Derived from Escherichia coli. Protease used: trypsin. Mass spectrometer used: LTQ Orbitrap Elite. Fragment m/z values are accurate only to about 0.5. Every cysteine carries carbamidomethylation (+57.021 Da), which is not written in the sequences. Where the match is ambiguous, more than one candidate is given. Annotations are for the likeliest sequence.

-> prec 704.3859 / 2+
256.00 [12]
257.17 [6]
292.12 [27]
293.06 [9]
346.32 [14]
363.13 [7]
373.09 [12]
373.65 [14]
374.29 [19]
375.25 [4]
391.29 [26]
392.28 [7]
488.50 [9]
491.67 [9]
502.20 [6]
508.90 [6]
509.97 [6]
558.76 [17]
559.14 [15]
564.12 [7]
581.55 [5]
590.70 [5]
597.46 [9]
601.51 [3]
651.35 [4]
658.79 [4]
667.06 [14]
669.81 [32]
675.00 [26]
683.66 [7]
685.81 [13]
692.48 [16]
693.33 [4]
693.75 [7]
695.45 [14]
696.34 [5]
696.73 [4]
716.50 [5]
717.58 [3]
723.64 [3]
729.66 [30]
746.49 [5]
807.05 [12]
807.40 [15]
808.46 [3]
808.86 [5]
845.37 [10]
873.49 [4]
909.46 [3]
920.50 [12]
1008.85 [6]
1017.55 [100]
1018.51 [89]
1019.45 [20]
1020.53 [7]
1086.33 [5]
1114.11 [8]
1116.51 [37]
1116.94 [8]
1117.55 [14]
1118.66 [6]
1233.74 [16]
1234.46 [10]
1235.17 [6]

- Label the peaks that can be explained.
  692.48: y5 | 807.40: y6 +D | 920.50: y7 +L | 1017.55: y8 +P | 1116.51: y9 +V | 558.76: y9²⁺ | 292.12: b2 +YK | 391.29: b3 +V | 488.50: b4 +P | 601.51: b5 +L | 716.50: b6 +D | 845.37: b7 +E | 1233.74: b10 +YPK | 373.09: b3-H2O | 374.29: b3-NH3 | 363.13: a3 | 695.45: p-H2O²⁺ | 375.25: b3-NH3+i | 392.28: b3+i | 693.33: y5+i | 717.58: b6+i | 808.46: y6+i

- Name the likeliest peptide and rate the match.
  YKVPLDEYPKR
Est. probability: 99%

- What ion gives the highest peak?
  At m/z 1017.55 the ion is y8, which denotes the last 8 residues (PLDEYPKR), charge 1+.